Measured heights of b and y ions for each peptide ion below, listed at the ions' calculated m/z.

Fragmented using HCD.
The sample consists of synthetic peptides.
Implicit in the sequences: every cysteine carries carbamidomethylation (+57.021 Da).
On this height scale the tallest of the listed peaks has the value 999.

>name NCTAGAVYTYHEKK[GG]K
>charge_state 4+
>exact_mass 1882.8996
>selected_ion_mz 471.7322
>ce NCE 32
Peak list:
147.1128: 150 (y1+)
275.0808: 150 (b2+)
389.2507: 100 (y2+)
392.2272: 280 (y5++)
404.2120: 30 (y8+++)
473.7589: 210 (y6++)
504.1871: 130 (b5+)
517.3456: 110 (y3+)
524.2827: 490 (y7++)
575.2242: 160 (b6+)
605.8144: 999 (y8++)
646.3882: 130 (y4+)
655.3486: 180 (y9++)
690.8671: 40 (y10++)
719.3779: 110 (y11++)
783.4471: 210 (y5+)
946.5105: 80 (y6+)
END

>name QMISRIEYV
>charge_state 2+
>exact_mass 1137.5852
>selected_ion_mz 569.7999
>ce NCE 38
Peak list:
118.0863: 274 (y1+)
260.1064: 88 (b2+)
281.1496: 241 (y2+)
340.1923: 165 (y5++)
373.1904: 55 (b3+)
511.2604: 154 (b8++)
616.3235: 88 (b5+)
679.3774: 99 (y5+)
766.4094: 637 (y6+)
858.4502: 66 (b7+)
879.4935: 999 (y7+)
1010.5339: 198 (y8+)
END

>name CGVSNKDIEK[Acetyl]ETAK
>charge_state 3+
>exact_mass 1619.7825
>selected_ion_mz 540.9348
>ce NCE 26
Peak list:
147.1128: 70 (y1+)
218.0594: 200 (b2+)
218.1499: 30 (y2+)
309.6765: 20 (y5++)
317.1278: 260 (b3+)
319.1976: 50 (y3+)
374.1978: 30 (y6++)
381.1660: 140 (b7++)
404.1598: 20 (b4+)
430.7398: 30 (y7++)
437.7080: 50 (b8++)
448.2402: 80 (y4+)
502.2293: 40 (b9++)
552.3008: 60 (y9++)
587.2820: 30 (b10++)
609.3223: 130 (y10++)
618.3457: 230 (y5+)
646.2977: 20 (b6+)
651.8033: 30 (b11++)
652.8383: 999 (y11++)
702.3724: 470 (y12++)
730.8832: 470 (y13++)
747.3883: 290 (y6+)
761.3246: 110 (b7+)
860.4724: 110 (y7+)
874.4088: 30 (b8+)
975.4993: 110 (y8+)
1003.4513: 30 (b9+)
END

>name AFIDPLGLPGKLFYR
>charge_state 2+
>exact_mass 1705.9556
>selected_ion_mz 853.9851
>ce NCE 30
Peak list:
175.1190: 50 (y1+)
219.1128: 450 (b2+)
332.1969: 80 (b3+)
338.1823: 30 (y2+)
440.7556: 40 (y7++)
447.2238: 120 (b4+)
485.2507: 50 (y3+)
497.2976: 20 (y8++)
525.8083: 50 (y9++)
544.2766: 50 (b5+)
582.3504: 30 (y10++)
598.3348: 50 (y4+)
630.8768: 959 (y11++)
657.3607: 30 (b6+)
688.3903: 200 (y12++)
714.3821: 110 (b7+)
726.4297: 10 (y5+)
744.9323: 110 (y13++)
783.4512: 40 (y6+)
818.4665: 30 (y14++)
827.4662: 140 (b8+)
880.5040: 999 (y7+)
993.5880: 100 (y8+)
1050.6095: 320 (y9+)
1163.6935: 80 (y10+)
1260.7463: 480 (y11+)
1375.7732: 150 (y12+)
1488.8573: 20 (y13+)
END

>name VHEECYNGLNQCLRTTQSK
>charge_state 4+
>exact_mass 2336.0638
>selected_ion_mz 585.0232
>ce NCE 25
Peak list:
147.1128: 10 (y1+)
234.1448: 30 (y2+)
237.1346: 50 (b2+)
328.1288: 30 (b5++)
360.7036: 10 (y6++)
366.1772: 20 (b3+)
417.2456: 10 (y7++)
450.2383: 20 (y11+++)
466.6820: 40 (b7++)
469.2454: 10 (y12+++)
495.1927: 50 (b8++)
495.2198: 50 (b4+)
497.2609: 50 (y8++)
507.2597: 10 (y13+++)
561.2902: 120 (y9++)
564.2988: 10 (y5+)
618.3117: 999 (y10++)
655.2504: 300 (b5+)
674.8537: 130 (y11++)
703.3644: 539 (y12++)
760.3859: 250 (y13++)
818.3138: 110 (b6+)
841.9176: 20 (y14++)
932.3567: 20 (b7+)
989.3782: 110 (b8+)
END